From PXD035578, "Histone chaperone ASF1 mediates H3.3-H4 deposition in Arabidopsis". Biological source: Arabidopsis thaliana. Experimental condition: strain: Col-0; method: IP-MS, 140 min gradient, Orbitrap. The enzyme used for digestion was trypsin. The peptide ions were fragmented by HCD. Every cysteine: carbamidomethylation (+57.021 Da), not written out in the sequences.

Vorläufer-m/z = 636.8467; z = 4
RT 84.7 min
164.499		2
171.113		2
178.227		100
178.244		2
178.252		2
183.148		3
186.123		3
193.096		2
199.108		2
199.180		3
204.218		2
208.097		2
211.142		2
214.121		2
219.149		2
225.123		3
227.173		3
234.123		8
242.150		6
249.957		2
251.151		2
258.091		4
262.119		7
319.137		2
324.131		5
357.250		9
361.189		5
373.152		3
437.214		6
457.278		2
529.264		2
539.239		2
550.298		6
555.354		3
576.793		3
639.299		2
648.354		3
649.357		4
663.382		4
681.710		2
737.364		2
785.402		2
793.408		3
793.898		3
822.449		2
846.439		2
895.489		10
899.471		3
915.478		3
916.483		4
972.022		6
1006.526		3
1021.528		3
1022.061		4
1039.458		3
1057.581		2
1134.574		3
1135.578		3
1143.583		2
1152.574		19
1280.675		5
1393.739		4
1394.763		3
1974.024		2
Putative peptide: LQNFVLGEHILKPCPENPTPIK
Confidence: 90%
Molecular formula: C116H186N30O32S
Precursor error: +0.3 ppm
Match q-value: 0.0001
Stretches of unproven order: L1-Q2, N3-V5, G7-E8, H9-I10, P13-C14, P15-N17, P18-T19, P20-K22
Interpreted peaks:
- y3, 357.250
- y5, 555.354
- y8, 895.489
- y10, 1152.574
- y10²⁺, 576.793
- y11, 1280.675
- y12, 1393.739
- y14²⁺, 822.449
- y16²⁺, 915.478
- y17²⁺, 972.022
- y17³⁺, 648.354
- b2, 242.150
- y20-NH3²⁺, 1143.583
- b2-NH3, 225.123
- b9-NH3, 1021.528
- int GEH, 324.131
- int NFV, 361.189
- int LGEH, 437.214